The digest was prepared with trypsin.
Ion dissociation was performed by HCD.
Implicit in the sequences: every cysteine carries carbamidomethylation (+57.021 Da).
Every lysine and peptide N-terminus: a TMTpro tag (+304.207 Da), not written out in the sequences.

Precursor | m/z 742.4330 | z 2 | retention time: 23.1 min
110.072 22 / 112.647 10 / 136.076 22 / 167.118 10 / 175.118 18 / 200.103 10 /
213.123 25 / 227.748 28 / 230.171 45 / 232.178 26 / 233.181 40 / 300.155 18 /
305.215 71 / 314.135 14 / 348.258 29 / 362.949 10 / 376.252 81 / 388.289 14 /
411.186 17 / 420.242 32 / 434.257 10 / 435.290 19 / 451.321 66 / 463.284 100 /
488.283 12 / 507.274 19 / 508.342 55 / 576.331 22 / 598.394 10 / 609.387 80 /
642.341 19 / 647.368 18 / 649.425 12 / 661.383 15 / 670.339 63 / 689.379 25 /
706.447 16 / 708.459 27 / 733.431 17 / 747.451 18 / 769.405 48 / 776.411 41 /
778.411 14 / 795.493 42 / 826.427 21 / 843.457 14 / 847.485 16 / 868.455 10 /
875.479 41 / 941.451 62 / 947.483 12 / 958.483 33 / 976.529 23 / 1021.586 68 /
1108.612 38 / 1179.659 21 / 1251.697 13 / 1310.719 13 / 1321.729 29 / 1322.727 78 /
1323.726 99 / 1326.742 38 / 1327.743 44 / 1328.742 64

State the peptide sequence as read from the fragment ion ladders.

Given a precursor m/z of 742.4330 and a charge of 2+, the neutral mass equals 1482.851 Da.

Here is the y series, read from the C-terminus and starting from water plus a proton (19.018):
y1 451.321: +432.303 = K(+304.21)
y2 508.342: +57.021 = G
y3 609.387: +101.045 = T
y4 708.459: +99.072 = V
y5 795.493: +87.034 = S
y7 1021.586: +226.093 = a gap that may be E + P (this step gives no order)
y8 1108.612: +87.026 = S
From the final y ion to the whole peptide (MH+): 375.25 = A with the terminal +304.21

b series from the N-terminal end, starting value H+ (1.007):
b1 376.252: +375.245 = A with the terminal +304.21
b2 463.284: +87.032 = S
b4 689.379: +226.095 = a gap that may be E + P (this step gives no order)
b5 776.411: +87.032 = S
b6 875.479: +99.068 = V
b7 976.529: +101.050 = T
Last b ion to MH+ minus water: 489.32 = a gap that may be G + K(+304.21) (this step gives no order)

Putting the steps together: AS[226.095 Da]SVTGK. This is not a full sequence.

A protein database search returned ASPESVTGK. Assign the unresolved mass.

PE accounts for the 226.095 gap (calc. 226.095).
Whole peptide: calculated 1482.854 Da, measured 1482.851.

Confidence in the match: secure, 99%
Assignments: b2 (463.284); b1 (376.252); y3 (609.387); cleaved tag (305.215); y7 (1021.586); y1 (451.321); y2 (508.342); y5 (795.493); b5 (776.411); b6 (875.479); y8 (1108.612); a1 (348.258); y4 (708.459); b4 (689.379); b7 (976.529); a2 (435.290); p-H2O 2+ (733.431); a6 (847.485); a4 (661.383); int(SPE) (314.135)